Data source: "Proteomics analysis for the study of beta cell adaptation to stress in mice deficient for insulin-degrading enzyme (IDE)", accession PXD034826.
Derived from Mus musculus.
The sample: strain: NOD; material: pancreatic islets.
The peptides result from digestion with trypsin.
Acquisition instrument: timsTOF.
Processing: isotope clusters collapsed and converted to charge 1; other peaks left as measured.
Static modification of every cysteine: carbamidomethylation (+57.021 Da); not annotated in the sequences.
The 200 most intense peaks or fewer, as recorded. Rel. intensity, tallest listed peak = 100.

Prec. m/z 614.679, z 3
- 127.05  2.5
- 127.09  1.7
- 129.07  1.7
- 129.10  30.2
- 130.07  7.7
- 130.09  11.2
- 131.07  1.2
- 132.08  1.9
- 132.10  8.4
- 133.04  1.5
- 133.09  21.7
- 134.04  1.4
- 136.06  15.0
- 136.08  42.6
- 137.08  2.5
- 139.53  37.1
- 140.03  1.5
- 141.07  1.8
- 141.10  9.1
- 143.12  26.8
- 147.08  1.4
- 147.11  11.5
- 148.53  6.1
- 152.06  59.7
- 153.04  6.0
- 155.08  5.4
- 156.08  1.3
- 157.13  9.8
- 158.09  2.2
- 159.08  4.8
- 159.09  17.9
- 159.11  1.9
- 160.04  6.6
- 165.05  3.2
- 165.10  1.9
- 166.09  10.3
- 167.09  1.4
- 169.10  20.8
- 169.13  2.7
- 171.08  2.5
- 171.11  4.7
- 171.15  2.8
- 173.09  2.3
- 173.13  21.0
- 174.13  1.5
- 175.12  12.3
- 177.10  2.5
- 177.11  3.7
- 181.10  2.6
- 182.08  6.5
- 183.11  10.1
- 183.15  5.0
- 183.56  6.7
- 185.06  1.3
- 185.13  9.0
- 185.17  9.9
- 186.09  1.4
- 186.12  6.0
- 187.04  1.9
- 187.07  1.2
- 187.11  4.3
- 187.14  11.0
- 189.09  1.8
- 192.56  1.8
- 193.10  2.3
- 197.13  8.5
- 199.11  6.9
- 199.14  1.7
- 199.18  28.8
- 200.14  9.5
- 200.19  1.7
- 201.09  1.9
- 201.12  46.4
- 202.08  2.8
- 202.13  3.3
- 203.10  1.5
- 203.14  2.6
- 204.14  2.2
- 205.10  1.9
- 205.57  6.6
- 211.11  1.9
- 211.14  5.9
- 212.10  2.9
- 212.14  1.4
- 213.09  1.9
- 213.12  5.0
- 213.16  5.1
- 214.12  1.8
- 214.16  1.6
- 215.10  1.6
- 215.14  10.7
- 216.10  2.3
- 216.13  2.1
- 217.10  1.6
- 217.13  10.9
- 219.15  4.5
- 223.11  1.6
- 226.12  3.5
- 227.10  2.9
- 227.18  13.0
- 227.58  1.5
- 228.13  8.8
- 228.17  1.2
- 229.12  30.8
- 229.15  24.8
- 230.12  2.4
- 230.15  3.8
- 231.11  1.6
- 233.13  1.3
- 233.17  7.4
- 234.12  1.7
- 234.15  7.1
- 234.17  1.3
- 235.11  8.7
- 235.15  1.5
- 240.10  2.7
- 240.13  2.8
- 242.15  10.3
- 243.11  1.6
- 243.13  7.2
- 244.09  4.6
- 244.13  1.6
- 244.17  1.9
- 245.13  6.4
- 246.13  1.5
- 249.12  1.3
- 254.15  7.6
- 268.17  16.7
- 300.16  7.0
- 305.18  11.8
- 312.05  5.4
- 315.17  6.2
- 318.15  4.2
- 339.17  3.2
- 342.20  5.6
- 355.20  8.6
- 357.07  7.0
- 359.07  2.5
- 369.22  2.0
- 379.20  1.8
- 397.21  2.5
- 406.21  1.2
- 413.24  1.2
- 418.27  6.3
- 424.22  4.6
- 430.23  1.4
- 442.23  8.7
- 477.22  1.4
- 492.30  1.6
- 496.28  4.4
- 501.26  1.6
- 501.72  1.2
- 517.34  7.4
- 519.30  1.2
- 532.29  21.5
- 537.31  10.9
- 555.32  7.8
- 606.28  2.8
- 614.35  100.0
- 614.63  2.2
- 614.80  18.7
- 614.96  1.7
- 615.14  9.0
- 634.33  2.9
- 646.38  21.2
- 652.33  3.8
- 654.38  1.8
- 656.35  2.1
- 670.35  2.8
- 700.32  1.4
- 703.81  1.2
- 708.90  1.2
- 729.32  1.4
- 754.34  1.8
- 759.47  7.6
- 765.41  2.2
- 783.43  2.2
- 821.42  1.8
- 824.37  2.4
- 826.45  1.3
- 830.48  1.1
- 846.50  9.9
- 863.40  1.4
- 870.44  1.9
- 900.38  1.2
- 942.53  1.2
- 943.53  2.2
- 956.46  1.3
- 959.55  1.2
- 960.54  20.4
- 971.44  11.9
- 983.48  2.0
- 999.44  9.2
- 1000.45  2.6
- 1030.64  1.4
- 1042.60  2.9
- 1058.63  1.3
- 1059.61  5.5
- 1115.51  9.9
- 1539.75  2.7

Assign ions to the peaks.
129.10: y1-H2O, 130.09: y1-NH3, 147.11: y1, 201.12: a2, 202.13: a2 iso1, 211.11: b2-H2O, 216.13: y2-H2O, 229.12: b2, 230.12: b2 iso1, 234.15: y2, 235.15: y2 iso1, 268.17: int(PAV), 305.18: y3, 315.17: int(NSI), 342.20: int(IQ[Deamidated]V), 355.20: int(PAVS), 369.22: a4, 379.20: b4-H2O, 397.21: b4, 413.24: int(Q[Deamidated]VLA), 418.27: y4, 442.23: int(PAVSS), 496.28: b5, 517.34: y5, 555.32: int(PAVSSI), 646.38: y6, 652.33: b7-H2O, 670.35: b7, 759.47: y7, 765.41: b8-H2O, 783.43: b8, 846.50: y8, 942.53: y9-H2O, 960.54: y9, 1059.61: y10

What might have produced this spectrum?
VEPAVSSIVNSIQ[Deamidated]VLASK (near certain)

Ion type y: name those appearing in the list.
y1, y2, y3, y4, y5, y6, y7, y8, y9 and y10.

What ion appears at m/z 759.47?
That's y7 at m/z 759.47, in other words the last 7 residues (IQVLASK), charge 1+.

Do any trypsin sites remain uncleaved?
Count: 0.